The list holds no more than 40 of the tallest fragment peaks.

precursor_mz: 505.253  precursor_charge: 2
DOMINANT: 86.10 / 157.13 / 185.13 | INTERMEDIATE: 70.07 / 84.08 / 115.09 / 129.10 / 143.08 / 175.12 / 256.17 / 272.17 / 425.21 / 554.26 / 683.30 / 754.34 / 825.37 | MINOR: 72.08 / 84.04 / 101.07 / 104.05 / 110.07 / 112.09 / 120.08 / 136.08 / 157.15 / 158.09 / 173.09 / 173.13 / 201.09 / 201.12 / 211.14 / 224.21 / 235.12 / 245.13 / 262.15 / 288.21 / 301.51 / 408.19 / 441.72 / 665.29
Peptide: ALAAEEYSR [confident]
Precursor neutral mass: 1008.491 Da
Annotated peaks: 84.04 E-H2O immonium | 86.10 L/I immonium | 112.09 R-NH3 immonium | 115.09 int. AA-CO | 136.08 Y immonium | 143.08 int. AA | 157.13 a2 | 158.09 y1-NH3 | 173.09 int. AE-CO | 175.12 y1 | 185.13 b2 | 201.09 int. AE | 245.13 y2-NH3 | 256.17 b3 | 262.15 y2 | 408.19 y3-NH3 | 425.21 y3 | 554.26 y4 | 665.29 y5-H2O | 683.30 y5 | 754.34 y6 | 825.37 y7

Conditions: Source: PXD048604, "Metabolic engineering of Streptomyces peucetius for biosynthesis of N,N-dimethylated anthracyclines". The sample comes from Streptomyces peucetius subsp. caesius. The proteins had been digested by trypsin. The instrument in this experiment was Q Exactive HF; ions were fragmented by HCD.